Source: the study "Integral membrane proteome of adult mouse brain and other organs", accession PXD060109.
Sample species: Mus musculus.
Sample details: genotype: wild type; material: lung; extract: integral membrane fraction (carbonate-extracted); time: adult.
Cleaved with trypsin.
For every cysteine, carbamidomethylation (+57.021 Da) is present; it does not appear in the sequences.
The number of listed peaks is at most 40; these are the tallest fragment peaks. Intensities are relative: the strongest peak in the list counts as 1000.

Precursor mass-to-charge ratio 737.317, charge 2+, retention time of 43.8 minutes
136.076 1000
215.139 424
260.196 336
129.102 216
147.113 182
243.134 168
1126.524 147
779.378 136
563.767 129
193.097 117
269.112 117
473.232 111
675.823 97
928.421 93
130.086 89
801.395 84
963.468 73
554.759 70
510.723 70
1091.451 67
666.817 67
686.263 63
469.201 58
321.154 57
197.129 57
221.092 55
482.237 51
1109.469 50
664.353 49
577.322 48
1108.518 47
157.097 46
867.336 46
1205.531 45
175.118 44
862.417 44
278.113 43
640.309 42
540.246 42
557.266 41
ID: GVGSNAATSQM[Oxidation]AGGYS
Assignment confidence: uncertain
Fragment annotation:
136.076 1000 [immonium Y]
215.139 424 [unknown]
260.196 336 [unknown]
129.102 216 [a_2+]
147.113 182 [unknown]
243.134 168 [unknown]
1126.524 147 [unknown]
779.378 136 [unknown]
563.767 129 [unknown]
193.097 117 [unknown]
269.112 117 [y_2+]
473.232 111 [unknown]
675.823 97 [unknown]
928.421 93 [unknown]
130.086 89 [unknown]
801.395 84 [unknown]
963.468 73 [unknown]
554.759 70 [unknown]
510.723 70 [unknown]
1091.451 67 [unknown]
666.817 67 [unknown]
686.263 63 [unknown]
469.201 58 [b_6-NH3+]
321.154 57 [unknown]
197.129 57 [unknown]
221.092 55 [unknown]
482.237 51 [unknown]
1109.469 50 [unknown]
664.353 49 [unknown]
577.322 48 [unknown]
1108.518 47 [unknown]
157.097 46 [b_2+]
867.336 46 [unknown]
1205.531 45 [b_14+]
175.118 44 [unknown]
862.417 44 [unknown]
278.113 43 [internal GGY]
640.309 42 [b_8-H2O+]
540.246 42 [b_7-NH3+]
557.266 41 [b_7+]